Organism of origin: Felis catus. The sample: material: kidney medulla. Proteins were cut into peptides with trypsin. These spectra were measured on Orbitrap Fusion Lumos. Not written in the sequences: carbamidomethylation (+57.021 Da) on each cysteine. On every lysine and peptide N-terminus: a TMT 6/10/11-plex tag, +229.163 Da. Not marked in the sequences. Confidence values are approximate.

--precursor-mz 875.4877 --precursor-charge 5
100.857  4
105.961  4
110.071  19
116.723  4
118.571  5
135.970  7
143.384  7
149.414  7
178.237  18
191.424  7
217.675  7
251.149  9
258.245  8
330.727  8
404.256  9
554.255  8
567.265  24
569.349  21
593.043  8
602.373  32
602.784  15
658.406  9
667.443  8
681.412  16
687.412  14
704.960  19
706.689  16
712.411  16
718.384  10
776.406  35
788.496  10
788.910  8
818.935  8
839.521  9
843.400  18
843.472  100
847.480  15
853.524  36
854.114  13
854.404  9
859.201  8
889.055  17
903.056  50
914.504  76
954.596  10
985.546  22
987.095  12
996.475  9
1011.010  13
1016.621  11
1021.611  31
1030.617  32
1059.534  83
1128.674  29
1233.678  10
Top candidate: RVEIQVPKPAEVPASPVPPQTLENSEHAPVSQLQSR
How sure: good, 90%
Molecular formula: C187[13C]8H320N52[15N]2O59 | Monoisotopic mass: 4372.3909 Da | Mass error: +2.6 ppm | Share of listed intensity explained: 53% | Bonds covered: 11 of 35 | Species: Felis catus | Stretches of unproven order: R1-V6, P7-K8, P9-E11, P13-A14, P16-V17, P19-H27, P29-V30, S31-R36
Identified fragments: 110.071 -> immonium H, 569.349 -> b11^3, 602.373 -> b12^3, 658.406 -> b14^3, 687.412 -> b15^3, 704.960 -> b8^2, 706.689 -> y19^3, 718.384 -> y6, 853.524 -> b11^2, 903.056 -> b12^2, 914.504 -> y8, 954.596 -> b6, 985.546 -> y9, 987.095 -> b14^2, 1011.010 -> y18^2, 1021.611 -> b15-H2O^2, 1030.617 -> b15^2, 1059.534 -> y19^2, 1128.674 -> b17^2